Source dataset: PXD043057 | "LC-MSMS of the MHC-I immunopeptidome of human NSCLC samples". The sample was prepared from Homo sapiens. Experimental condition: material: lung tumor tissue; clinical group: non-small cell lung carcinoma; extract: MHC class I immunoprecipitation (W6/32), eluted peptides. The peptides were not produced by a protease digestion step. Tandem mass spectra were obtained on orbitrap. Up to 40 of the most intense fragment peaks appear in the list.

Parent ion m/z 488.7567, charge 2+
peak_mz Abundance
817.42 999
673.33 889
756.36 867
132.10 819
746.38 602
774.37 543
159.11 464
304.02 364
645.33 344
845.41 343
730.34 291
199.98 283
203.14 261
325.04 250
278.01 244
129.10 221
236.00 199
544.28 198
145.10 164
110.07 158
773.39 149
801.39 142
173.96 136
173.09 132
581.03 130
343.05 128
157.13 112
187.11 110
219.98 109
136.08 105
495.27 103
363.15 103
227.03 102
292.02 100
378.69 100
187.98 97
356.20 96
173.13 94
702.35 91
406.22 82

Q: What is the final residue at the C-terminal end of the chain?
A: Leucine or isoleucine (L/I)

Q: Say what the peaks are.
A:
817.42 → a8
673.33 → b6
756.36 → b7-H2O
132.10 → y1
746.38 → a7
774.37 → b7
645.33 → a6
845.41 → b8
203.14 → y2
544.28 → b5
378.69 → b7-H2O²⁺
356.20 → b3

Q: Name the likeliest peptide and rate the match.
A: AQRSTETAL (near certain)

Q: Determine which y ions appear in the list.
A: y1 and y2.